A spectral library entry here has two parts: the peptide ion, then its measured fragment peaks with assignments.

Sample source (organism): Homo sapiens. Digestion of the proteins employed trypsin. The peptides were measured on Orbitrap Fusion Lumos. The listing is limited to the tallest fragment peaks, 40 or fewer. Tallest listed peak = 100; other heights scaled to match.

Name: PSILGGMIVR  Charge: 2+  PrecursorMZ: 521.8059
116.070	1	?
139.086	1	?
157.097	21	a2+
167.081	20	b2-H2O+
173.128	4	internal-SI-CO
175.119	10	y1+
185.092	45	b2+
199.180	4	internal-IL-CO
201.123	2	internal-SI
227.175	2	internal-IL
246.090	2	internal-GGM
252.170	2	?
257.161	3	y2-NH3+
270.181	3	a3+
274.188	2	y2+
280.165	29	b3-H2O+
298.176	30	b3+
331.180	2	?
337.187	1	?
359.174	5	internal-LGGM
370.245	2	y3-NH3+
383.265	6	a4+
387.271	1	y3+
411.260	4	b4+
450.270	1	b5-H2O+
458.244	1	?
472.259	2	?
518.311	2	y4+
575.333	13	y5+
615.325	2	y6-NH3+
632.354	100	y6+
728.412	2	y7-NH3+
745.437	88	y7+
858.520	39	y8+
927.541	3	y9-H2O+
945.551	58	y9+
955.535	4	?
Est. probability: 0.99